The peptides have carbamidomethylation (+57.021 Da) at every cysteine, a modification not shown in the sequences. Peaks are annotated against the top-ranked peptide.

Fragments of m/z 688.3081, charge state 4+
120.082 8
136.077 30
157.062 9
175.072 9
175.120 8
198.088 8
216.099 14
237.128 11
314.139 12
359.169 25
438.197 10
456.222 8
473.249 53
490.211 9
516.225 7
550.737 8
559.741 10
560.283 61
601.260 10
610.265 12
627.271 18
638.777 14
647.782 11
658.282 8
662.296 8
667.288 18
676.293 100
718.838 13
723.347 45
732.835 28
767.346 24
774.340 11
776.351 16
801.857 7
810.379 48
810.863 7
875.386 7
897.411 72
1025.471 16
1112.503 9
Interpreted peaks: y1 +R = 175.120; y4 +PSN = 473.249; y4^2+ = 237.128; y5 +S = 560.283; y6 +Y = 723.347; y7 +S = 810.379; y8 +S = 897.411; y9 +Q = 1025.471; y10 +S = 1112.503; b3 +RSN(deam) = 359.169; b4 +M = 490.211; b5 +H = 627.271; b5^2+ = 314.139; b6 +F = 774.340; b7 +T = 875.386; b7^2+ = 438.197; b12^2+ = 647.782; b13^2+ +G = 676.293; b14^2+ +L = 732.835; b15^2+ +S = 776.351; y4-NH3 = 456.222; b9-H2O^2+ = 516.225; b10-H2O^2+ = 559.741; b11-H2O^2+ = 610.265; b12-H2O^2+ = 638.777; b13-H2O^2+ = 667.288; b15-H2O^2+ = 767.346; b16-H2O^2+ = 810.863; internal-SS-H2O = 157.062; internal-SS = 175.072; internal-SQ-H2O = 198.088; internal-SQ = 216.099; imm(F) = 120.082; imm(Y) = 136.077
Possible sequences:
* RSN(deam)MHFTSSSTGGLSSSQSSYSPSNR	0.98
PTMs: deamidation on N3; Chemical formula: C110H172N36O45S; Bonds covered: 17 of 25; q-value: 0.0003; Observed mass: 2749.203 Da; Order not fixed by the main ion series: R1-N3, S8-G12, P23-N25

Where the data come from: Protease: trypsin. Spectra were recorded on Orbitrap Exploris 480 using HCD fragmentation.